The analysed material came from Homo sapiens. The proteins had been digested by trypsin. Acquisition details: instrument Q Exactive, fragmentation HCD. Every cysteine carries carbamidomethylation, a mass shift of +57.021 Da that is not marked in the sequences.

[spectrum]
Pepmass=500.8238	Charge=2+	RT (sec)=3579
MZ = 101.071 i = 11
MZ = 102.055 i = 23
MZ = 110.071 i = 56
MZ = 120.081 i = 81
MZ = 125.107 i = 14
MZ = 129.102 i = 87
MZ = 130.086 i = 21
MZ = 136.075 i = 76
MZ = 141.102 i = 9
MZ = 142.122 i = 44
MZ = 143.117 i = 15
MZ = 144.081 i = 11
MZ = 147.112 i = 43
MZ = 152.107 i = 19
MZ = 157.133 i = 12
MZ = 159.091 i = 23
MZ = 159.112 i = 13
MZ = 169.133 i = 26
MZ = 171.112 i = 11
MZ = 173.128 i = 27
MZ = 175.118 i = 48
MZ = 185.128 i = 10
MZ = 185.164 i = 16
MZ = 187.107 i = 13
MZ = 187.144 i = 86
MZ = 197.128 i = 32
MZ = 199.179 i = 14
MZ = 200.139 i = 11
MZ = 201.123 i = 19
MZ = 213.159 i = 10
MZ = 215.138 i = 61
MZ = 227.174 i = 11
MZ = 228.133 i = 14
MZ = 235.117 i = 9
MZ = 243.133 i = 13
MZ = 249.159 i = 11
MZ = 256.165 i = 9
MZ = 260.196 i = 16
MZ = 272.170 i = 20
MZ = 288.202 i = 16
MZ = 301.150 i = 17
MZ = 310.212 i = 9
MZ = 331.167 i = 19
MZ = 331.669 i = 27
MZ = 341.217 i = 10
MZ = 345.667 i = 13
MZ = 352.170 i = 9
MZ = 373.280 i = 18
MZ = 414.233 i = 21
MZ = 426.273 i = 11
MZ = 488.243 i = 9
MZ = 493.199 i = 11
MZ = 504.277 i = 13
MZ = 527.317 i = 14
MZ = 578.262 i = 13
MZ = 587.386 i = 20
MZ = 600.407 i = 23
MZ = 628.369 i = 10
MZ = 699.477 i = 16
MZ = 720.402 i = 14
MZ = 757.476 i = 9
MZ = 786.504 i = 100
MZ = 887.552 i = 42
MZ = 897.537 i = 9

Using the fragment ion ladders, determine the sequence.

A precursor at m/z 500.8238 with charge 2+ means a neutral mass of 999.633 Da.

y series (read from the C-terminus; start 19.018, water plus a proton):
y1 147.112: +128.094 = K
y2 260.196: +113.084 = L/I
y3 373.280: +113.084 = L/I
y5 600.407: +227.127 = a gap that fits A + R, or L/I + N, or Q + V (order open)
y6 699.477: +99.070 = V
y7 786.504: +87.027 = S
y8 887.552: +101.048 = T
How far from the last y ion to MH+? 113.09 = L/I

With a proton (1.007) as the starting point, the b ladder from the N-terminus reads:
b2 215.138: +214.131 = a gap that fits L/I + T (order open)
b? 628.369: +413.231 = a gap of unknown composition
Subtracting water and the last b ion from MH+: 354.26 = a gap of unknown composition

These steps get as far as LTSV(227.127 Da)LLK, leaving the gaps open. I and L are not distinguished.

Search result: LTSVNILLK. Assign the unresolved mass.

NI accounts for the 227.127 gap (calc. 227.127).
The peptide's calculated mass is 999.633 Da.

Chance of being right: 99%
Labelled peaks:
129.10	y1-18
130.09	y1-17
147.11	y1
187.14	a2
197.13	b2-18
215.14	b2
260.20	y2
301.15	internal SVN
341.22	internal NIL
373.28	y3
414.23	internal SVNI
600.41	y5
628.37	b6
699.48	y6
786.50	y7
887.55	y8